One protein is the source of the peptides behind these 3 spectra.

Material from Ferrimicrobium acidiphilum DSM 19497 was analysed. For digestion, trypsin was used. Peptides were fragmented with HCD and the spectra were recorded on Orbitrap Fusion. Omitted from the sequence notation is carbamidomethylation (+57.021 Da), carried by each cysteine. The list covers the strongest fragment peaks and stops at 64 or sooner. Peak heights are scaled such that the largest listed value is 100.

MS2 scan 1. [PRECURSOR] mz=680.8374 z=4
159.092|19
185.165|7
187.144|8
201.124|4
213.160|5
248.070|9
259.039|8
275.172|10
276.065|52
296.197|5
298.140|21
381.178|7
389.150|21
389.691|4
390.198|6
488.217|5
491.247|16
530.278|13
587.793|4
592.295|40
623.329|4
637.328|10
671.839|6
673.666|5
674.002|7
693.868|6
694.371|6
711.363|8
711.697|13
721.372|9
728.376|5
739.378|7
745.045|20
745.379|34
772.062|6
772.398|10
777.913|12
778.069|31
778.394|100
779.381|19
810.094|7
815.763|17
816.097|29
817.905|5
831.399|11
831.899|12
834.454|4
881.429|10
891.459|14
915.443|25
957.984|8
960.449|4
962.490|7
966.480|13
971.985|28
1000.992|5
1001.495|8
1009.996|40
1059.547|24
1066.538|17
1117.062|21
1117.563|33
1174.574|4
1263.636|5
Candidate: DCIVTISGISHHHGFPALWTTDAGK
Match confidence: 99%
Also possible: none close
Fragment annotation:
| m/z | ion |
|---|---|
| 276.065 | b2 |
| 1009.996 | y19++ |
| 592.295 | y6 |
| 745.379 | y21+++ M+1 |
| 1117.563 | y21++ M+1 |
| 778.069 | y22+++ |
| 816.097 | y23+++ M+1 |
| 971.985 | b18++ |
| 915.443 | b17++ |
| 1059.547 | y10 |
| 389.150 | b3 |
| 1117.062 | y21++ |
| 745.045 | y21+++ |
| 159.092 | imm(W) |
| 815.763 | y23+++ |
| 1066.538 | y20++ |
| 491.247 | y5 |
| 891.459 | y8 |
| 711.697 | y20+++ M+1 |
| 966.480 | y18++ |
| 530.278 | y10++ |
| 831.899 | b15++ M+1 |
| 831.399 | b15++ |
| 881.429 | y16++ |
| 275.172 | y3 |
| 248.070 | a2 |
| 711.363 | y20+++ |
| 1001.495 | y19-H2O++ M+1 |
| 381.178 | y7-NH3++ |
| 674.002 | y19+++ M+1 |
| 185.165 | internal IV-CO |
| 962.490 | y9 |
| 390.198 | y4 |
| 213.160 | internal IV |
| 1000.992 | y19-H2O++ |
| 673.666 | y19+++ |
| 1263.636 | y12 |
| 488.217 | b4 |
| 389.691 | y7++ |
| 201.124 | internal VT |

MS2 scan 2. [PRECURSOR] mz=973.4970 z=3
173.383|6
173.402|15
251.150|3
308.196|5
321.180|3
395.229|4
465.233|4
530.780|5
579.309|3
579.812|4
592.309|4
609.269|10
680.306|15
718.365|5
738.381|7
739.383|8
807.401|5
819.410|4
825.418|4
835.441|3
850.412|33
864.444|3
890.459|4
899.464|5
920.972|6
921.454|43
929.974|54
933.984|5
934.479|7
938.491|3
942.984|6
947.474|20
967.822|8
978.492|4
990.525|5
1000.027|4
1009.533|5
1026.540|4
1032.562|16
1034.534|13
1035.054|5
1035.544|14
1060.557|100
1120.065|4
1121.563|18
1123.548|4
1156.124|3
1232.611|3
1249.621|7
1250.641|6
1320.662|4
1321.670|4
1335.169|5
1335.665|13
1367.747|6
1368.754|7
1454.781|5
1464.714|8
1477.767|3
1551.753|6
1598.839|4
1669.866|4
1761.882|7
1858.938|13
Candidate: RAGQASFTQLPPLSGSAQSIAGLACQSSK
Match confidence: 99%
Also possible: none close
Fragment annotation:
| m/z | ion |
|---|---|
| 1060.557 | b10 |
| 929.974 | y19++ |
| 921.454 | y9 |
| 850.412 | y8 |
| 947.474 | b9 |
| 1121.563 | y11 |
| 1032.562 | a10 |
| 680.306 | y6 |
| 1035.544 | y10 M+1 |
| 1858.938 | y19 |
| 1034.534 | y10 |
| 609.269 | y5 |
| 967.822 | prec-NH3+++ |
| 1464.714 | y15 |
| 1249.621 | y12 |
| 1368.754 | b13 M+1 |
| 934.479 | b19-NH3++ |
| 1761.882 | y18 |
| 1367.747 | b13 |
| 1551.753 | y16 |
| 942.984 | b19++ |
| 920.972 | y19-H2O++ |
| 899.464 | b18++ |
| 530.780 | b10++ |
| 718.365 | b7 |
| 308.196 | internal LPP |
| 990.525 | b20-H2O++ |
| 1035.054 | b21++ |
| 933.984 | b19-H2O++ |
| 1454.781 | b14 |
| 1321.670 | y13 M+1 |
| 1026.540 | b21-NH3++ |
| 395.229 | internal PPLS |
| 1669.866 | b17 |
| 1320.662 | y13 |
| 819.410 | b8 |
| 579.812 | b11++ M+1 |
| 890.459 | b18-H2O++ |
| 465.233 | b9-H2O++ |
| 1598.839 | b16 |
| 835.441 | b17++ |
| 579.309 | b11++ |
| 321.180 | y3 |

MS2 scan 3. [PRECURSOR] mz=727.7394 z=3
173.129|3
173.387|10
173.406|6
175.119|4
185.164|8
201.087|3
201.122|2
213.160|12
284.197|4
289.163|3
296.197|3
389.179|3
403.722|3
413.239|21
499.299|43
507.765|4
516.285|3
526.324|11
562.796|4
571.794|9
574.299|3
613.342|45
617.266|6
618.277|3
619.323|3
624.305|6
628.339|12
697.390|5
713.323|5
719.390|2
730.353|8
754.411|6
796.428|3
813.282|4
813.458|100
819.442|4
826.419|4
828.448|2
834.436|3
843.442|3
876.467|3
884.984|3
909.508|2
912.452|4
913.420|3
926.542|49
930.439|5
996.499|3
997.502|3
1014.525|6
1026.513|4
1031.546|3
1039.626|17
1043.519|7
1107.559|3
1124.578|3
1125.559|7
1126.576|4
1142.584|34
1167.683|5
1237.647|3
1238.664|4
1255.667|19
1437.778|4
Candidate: LVAEIGNGPYQLLSLNPLNR
Match confidence: 99%
Also possible: none close
Fragment annotation:
| m/z | ion |
|---|---|
| 813.458 | y7 |
| 926.542 | y8 |
| 613.342 | y5 |
| 499.299 | y4 |
| 1142.584 | b11 |
| 413.239 | b4 |
| 1255.667 | b12 |
| 1039.626 | y9 |
| 213.160 | b2 |
| 526.324 | b5 |
| 185.164 | a2 |
| 1125.559 | b11-NH3 |
| 754.411 | b8 |
| 1014.525 | b10 |
| 1167.683 | y10 |
| 697.390 | b7 |
| 1437.778 | b14-H2O |
| 819.442 | y15-H2O++ |
| 284.197 | b3 |
| 175.119 | y1 |
| 997.502 | b10-NH3 |
| 289.163 | y2 |
| 1237.647 | b12-H2O |
| 1124.578 | b11-H2O |
| 876.467 | y16-NH3++ |
| 201.087 | internal AE |
| 834.436 | b9-NH3 |
| 796.428 | y7-NH3 |
| 173.129 | internal LS-CO |
| 884.984 | y16++ |
| 828.448 | y15++ |
| 201.122 | internal LS |
| 909.508 | y8-NH3 |

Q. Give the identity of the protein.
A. Uncharacterized protein (FEAC_28420, A0A0D8FT56).

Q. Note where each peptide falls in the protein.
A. RAGQASFTQLPPLSGSAQSIAGLACQSSK (94-122), LVAEIGNGPYQLLSLNPLNR (472-491), DCIVTISGISHHHGFPALWTTDAGK (514-538).

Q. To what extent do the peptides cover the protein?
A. That is 74 of 741 residues, so 10%.